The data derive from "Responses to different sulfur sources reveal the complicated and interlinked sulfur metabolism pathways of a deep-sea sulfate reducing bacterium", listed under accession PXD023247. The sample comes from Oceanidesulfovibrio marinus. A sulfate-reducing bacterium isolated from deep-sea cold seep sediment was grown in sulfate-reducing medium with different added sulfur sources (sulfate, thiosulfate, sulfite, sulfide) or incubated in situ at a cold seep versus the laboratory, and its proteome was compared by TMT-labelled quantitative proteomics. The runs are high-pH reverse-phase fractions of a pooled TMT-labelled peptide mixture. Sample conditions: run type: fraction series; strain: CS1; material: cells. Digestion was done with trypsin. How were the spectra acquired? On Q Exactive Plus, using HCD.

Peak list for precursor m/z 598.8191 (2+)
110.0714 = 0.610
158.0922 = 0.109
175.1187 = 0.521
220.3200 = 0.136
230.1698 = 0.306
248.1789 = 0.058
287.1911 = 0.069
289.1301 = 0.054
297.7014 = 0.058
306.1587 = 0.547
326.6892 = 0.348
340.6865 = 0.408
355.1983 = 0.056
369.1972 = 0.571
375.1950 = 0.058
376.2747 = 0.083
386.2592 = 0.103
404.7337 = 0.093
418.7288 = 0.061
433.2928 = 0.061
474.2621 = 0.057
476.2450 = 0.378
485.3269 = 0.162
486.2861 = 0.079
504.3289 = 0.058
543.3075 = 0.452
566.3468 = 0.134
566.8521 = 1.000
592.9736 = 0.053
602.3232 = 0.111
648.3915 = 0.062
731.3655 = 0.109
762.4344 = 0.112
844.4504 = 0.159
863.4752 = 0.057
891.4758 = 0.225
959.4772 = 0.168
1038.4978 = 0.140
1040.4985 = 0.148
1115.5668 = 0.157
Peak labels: 175.12 y1, 306.16 y2, 287.19 b1, 386.26 b2, 485.33 b3, 648.39 b4, 762.43 b5, 891.48 b6, 158.09 y1-NH3, 289.13 y2-NH3, 863.48 a6, 230.17 cleaved tag
First choice: (+229.16)-GVVYNEMR
Confidence: very high
PTMs: a TMT 6/10/11-plex tag on the N-terminus | Elemental formula: C49[13C]4H86N13[15N]O15S | Cleavages seen: 7 of 7